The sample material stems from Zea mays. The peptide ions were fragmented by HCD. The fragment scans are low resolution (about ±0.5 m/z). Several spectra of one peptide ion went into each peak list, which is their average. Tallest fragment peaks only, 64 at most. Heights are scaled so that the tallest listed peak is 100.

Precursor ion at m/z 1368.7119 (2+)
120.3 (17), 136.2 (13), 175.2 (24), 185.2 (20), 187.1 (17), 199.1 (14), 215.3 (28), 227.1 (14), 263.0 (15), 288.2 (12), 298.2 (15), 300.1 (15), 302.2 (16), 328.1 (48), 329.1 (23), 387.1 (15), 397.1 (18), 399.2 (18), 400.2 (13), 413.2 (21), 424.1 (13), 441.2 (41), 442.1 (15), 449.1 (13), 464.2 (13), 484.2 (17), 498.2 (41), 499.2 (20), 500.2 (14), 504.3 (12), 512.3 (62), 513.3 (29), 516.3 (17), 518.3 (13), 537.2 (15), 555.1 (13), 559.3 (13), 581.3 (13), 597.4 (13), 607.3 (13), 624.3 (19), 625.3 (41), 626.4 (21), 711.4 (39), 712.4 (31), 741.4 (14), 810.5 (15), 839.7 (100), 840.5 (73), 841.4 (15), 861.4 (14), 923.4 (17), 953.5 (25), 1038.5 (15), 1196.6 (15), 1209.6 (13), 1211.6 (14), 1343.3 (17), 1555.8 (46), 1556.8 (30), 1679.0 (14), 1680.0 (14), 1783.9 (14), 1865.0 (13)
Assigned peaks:
464.2: y4+
624.3: y5+
711.4: y6+
810.5: y7+
923.4: y8+
1038.5: y9+
1196.6: y11+
1555.8: y14+
1783.9: y16+
328.1: b3+
441.2: b4+
512.3: b5+
625.3: b6+
953.5: b9+
187.1: a2+
300.1: a3+
413.2: a4+
484.2: a5+
597.4: a6+
607.3: y5-NH3+ or b6-H2O+
442.1: b4+ 13C
513.3: b5+ 13C
626.4: b6+ 13C
1556.8: y14+ 13C
Leading candidate: DVLIALSQIIDPDFGTDIVSC[+57.0215]GFIK, firm
PTMs: carbamidomethylation on C21 | Chemical formula: C124H198N28O39S | Theoretical neutral mass: 2735.4092 Da | Intensity explained: 43%